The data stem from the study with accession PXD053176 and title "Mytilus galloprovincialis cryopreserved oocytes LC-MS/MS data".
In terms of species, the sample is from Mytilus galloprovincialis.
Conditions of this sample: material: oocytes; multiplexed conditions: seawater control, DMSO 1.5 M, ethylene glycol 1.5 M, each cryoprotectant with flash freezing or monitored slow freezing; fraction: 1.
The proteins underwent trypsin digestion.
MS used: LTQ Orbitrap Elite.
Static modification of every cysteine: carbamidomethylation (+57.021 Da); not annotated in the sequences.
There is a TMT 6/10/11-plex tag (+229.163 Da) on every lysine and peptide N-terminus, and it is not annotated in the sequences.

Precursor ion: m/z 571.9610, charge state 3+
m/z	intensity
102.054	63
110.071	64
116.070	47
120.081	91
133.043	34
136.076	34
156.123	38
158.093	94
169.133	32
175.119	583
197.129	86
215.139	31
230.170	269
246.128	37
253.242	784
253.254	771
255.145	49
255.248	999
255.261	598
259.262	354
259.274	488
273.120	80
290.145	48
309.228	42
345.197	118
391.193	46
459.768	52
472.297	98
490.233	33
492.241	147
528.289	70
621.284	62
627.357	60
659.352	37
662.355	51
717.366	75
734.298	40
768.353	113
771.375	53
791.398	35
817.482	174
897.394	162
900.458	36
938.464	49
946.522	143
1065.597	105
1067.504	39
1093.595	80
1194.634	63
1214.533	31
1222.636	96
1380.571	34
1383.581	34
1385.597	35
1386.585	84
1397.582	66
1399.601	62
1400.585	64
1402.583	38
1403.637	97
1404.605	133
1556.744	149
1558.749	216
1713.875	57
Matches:
* DKDEFETTDR 99%
Molecular formula: C67[13C]8H118N16[15N]2O27
Calculated mass: 1712.8623 Da
Error: -0.7 ppm
Matched intensity: 29%
Bonds covered: 8 of 9
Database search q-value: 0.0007
Measured neutral mass: 1712.861 Da
Order taken from the database: K2-D3
Fragment matches:
102.054	63	imm(E)
110.071	64	?
116.070	47	?
120.081	91	imm(F)
133.043	34	?
136.076	34	?
156.123	38	?
158.093	94	y1-NH3
169.133	32	?
175.119	583	y1
197.129	86	?
215.139	31	?
230.170	269	intact tag
246.128	37	?
253.242	784	?
253.254	771	?
255.145	49	?
255.248	999	?
255.261	598	?
259.262	354	?
259.274	488	?
273.120	80	y2-NH3
290.145	48	y2
309.228	42	?
345.197	118	b1
391.193	46	y3
459.768	52	?
472.297	98	?
490.233	33	?
492.241	147	y4
528.289	70	?
621.284	62	y5
627.357	60	?
659.352	37	?
662.355	51	?
717.366	75	?
734.298	40	?
768.353	113	y6
771.375	53	?
791.398	35	?
817.482	174	b3
897.394	162	y7
900.458	36	?
938.464	49	?
946.522	143	b4
1065.597	105	a5
1067.504	39	?
1093.595	80	b5
1194.634	63	a6
1214.533	31	?
1222.636	96	b6
1380.571	34	?
1383.581	34	?
1385.597	35	?
1386.585	84	?
1397.582	66	?
1399.601	62	?
1400.585	64	?
1402.583	38	?
1403.637	97	?
1404.605	133	?
1556.744	149	?
1558.749	216	?
1713.875	57	precursor